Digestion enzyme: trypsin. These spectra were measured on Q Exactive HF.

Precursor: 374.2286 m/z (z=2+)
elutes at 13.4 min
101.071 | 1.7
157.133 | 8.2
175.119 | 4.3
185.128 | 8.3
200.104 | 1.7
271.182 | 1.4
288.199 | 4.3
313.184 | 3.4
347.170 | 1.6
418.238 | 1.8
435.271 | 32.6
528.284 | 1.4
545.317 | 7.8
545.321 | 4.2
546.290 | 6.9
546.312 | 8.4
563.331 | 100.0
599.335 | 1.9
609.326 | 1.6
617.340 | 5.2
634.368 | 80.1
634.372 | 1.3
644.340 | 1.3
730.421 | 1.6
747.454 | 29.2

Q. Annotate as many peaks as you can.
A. a2 at 157.133, y1 at 175.119, b2 at 185.128, internal-AGA at 200.104, y2 at 288.199, b4 at 313.184, internal-AGAF at 347.170, y3-NH3 at 418.238, y3 at 435.271, y5-NH3 at 546.312, y5 at 563.331, y6-NH3 at 617.340, y6 at 634.368, parent at 747.454

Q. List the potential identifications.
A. LAGAFIR
Certainty: 0.99
Runners-up: none

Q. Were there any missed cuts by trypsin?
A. Missed cleavages: none.

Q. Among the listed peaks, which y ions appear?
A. y1, y2, y3, y5 and y6.

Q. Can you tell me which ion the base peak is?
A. The ion observed at m/z 563.331 is y5. It represents the last 5 residues (GAFIR), charge 1+.

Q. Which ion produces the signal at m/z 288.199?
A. The annotation at m/z 288.199 is y2, which stands for the last 2 residues (IR), charge 1+.